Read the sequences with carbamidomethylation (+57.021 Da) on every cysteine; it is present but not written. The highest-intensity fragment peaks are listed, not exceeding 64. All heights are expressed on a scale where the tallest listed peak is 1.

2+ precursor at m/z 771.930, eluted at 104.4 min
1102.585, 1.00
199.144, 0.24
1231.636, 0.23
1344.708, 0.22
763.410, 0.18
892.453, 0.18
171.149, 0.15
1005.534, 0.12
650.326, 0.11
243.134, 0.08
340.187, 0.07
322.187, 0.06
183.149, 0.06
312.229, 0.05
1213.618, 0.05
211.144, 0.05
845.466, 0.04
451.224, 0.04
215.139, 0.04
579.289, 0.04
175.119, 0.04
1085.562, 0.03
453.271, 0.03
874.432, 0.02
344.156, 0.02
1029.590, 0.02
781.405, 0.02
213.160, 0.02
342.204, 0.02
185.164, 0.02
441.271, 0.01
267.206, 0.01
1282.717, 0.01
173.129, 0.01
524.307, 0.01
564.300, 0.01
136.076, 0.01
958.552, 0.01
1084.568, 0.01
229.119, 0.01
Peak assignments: -
Interpretation: no confident match

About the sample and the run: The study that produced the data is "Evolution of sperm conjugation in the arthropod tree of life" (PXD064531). The sample: organism: Lepyronia quadrangularis; material: spermatostyles (pooled from several males); extract: SDS-PAGE gel slice, in-gel tryptic digest; fraction: gel slice 3. Digest: trypsin. Data were collected on Orbitrap Fusion Lumos.